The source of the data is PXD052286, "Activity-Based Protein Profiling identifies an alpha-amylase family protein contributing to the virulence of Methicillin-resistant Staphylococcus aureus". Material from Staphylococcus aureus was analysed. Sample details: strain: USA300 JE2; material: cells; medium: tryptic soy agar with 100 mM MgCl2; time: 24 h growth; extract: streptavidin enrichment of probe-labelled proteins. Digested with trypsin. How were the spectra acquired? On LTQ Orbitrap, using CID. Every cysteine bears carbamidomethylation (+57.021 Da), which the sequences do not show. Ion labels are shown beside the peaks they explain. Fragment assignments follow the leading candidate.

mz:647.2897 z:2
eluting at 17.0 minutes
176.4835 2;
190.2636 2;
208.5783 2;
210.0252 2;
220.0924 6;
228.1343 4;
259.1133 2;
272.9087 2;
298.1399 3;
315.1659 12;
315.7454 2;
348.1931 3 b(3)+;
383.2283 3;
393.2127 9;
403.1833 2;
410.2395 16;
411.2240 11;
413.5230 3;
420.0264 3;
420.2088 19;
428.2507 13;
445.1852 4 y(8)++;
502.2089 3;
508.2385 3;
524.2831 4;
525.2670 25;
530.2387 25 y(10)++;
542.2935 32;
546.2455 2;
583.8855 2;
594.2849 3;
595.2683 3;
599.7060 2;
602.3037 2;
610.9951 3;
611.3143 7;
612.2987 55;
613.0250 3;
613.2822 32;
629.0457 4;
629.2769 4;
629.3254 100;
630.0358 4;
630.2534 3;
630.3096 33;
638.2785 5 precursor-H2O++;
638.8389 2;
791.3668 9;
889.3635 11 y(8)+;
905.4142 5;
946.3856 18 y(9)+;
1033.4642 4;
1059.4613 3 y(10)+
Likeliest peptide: AYLGPSDEGNDR
Confidence in the match: 90%
Mods: none
Chemical formula: C53H80N16O22
Precursor mass error: +1.2 ppm
Matched intensity: 13%
Backbone bonds with an ion: 3 of 11
Precursor neutral mass: 1292.565 Da